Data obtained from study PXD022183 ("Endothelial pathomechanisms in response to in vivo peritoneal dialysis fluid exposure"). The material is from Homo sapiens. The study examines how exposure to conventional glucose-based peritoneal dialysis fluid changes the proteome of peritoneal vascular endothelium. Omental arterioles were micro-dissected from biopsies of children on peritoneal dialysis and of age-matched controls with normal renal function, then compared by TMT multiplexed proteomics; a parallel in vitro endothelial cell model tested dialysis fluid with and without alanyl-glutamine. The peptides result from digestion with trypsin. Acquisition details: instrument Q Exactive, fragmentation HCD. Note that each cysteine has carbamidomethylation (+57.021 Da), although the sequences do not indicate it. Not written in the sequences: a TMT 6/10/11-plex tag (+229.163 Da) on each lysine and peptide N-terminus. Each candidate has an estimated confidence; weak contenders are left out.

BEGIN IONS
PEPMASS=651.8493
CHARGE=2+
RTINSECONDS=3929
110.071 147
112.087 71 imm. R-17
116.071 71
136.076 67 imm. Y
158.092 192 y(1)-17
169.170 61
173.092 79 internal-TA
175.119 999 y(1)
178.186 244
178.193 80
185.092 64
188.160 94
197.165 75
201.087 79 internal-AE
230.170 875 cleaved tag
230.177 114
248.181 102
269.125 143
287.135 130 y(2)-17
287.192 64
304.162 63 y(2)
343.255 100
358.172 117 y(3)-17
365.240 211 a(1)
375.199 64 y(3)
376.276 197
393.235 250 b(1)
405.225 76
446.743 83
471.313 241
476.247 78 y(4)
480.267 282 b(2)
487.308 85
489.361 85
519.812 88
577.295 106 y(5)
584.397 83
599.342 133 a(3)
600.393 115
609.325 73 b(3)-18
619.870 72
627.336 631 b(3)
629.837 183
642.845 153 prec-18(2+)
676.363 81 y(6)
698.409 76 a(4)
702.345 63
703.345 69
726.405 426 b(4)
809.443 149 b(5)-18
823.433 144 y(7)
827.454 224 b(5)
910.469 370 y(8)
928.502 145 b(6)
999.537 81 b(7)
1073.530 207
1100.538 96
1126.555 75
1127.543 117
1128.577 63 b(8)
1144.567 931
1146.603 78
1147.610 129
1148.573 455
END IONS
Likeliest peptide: YSFVTTAER (high, 99%)
Modifications: only the fixed ones; Molecular formula: C56[13C]4H92N13[15N]O18; Theoretical neutral mass: 1301.6819 Da; Intensity explained: 57%; Measured neutral mass: 1301.684 Da